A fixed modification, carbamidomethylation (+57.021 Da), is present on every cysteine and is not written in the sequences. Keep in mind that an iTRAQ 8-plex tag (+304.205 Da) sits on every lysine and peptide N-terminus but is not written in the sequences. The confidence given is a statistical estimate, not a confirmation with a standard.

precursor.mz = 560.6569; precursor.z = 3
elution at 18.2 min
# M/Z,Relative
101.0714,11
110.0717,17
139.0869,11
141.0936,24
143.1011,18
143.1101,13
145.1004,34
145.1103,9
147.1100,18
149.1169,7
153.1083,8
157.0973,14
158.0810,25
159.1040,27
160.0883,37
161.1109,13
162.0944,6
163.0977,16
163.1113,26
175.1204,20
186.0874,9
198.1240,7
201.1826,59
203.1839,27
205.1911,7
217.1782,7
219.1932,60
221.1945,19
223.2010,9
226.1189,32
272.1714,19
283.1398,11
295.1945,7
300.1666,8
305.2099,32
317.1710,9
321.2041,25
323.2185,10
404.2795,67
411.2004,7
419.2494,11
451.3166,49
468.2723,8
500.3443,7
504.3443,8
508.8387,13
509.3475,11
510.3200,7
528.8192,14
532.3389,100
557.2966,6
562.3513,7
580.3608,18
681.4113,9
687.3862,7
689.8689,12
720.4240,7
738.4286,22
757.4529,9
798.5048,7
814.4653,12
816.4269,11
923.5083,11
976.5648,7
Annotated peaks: 101.0714 [Imm-Q], 283.1398 [PQG internal], 305.2099 [tag ion], 404.2795 [b_1], 411.2004 [QPQG internal], 451.3166 [y_1], 504.3443 [a_2], 532.3389 [b_2], 562.3513 [y_2-H2O], 580.3608 [y_2], 681.4113 [y_3], 720.4240 [y_4-H2O], 738.4286 [y_4], 757.4529 [b_4], 814.4653 [b_5], 923.5083 [y_6]
What it could be: {"VQPQGQGTEK": "99%"}
Elemental formula: C58[13C]14H122N20[15N]2O23; Monoisotopic mass: 1678.9464 Da; Intensity explained: 33%; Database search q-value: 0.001

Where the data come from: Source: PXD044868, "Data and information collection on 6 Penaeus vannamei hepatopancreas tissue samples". Sample organism: Penaeus vannamei. Sample details: material: hepatopancreas; treatment: white spot syndrome virus infection; time: 12 h post infection. Protease: trypsin. The data come from Q Exactive HF.